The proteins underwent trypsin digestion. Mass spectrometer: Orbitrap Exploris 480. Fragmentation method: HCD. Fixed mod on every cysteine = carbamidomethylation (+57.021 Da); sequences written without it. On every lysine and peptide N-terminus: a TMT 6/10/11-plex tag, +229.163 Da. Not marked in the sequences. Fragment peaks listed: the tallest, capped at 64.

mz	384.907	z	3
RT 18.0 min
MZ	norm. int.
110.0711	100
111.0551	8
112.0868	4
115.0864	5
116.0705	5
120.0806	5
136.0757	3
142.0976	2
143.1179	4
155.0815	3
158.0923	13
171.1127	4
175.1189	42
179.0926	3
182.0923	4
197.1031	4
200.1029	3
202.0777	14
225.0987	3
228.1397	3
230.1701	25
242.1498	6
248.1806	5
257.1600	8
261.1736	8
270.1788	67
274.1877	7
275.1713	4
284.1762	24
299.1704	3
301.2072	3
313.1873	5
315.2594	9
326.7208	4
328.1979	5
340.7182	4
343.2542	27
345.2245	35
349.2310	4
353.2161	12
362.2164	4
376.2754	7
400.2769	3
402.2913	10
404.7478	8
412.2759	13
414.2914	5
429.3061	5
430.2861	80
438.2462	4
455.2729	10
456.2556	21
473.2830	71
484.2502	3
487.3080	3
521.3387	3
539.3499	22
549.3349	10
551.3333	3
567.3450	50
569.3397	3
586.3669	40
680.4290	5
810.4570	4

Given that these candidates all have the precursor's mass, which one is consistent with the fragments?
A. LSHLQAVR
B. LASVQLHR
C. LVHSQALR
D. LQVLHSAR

Option A.

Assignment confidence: 99%
Ion assignments:
mz,ion
175.12,y1
274.19,y2
345.22,y3
473.28,y4
586.37,y5
362.22,y6^2
810.46,y7
343.25,b1
430.29,b2
567.35,b3
284.18,b3^2
680.43,b4
340.72,b4^2
404.75,b5^2
158.09,y1-17
257.16,y2-17
328.20,y3-17
455.27,y4-18
456.26,y4-17
569.34,y5-17
412.28,b2-18
549.33,b3-18
275.17,b3-18^2
315.26,a1
402.29,a2
539.35,a3
143.12,internal AV-28
171.11,internal AV
197.10,internal SH-28
200.10,internal QA
225.10,internal SH
242.15,internal LQ
299.17,internal QAV
313.19,internal LQA
110.07,imm H
112.09,imm R-17
230.17,whole tag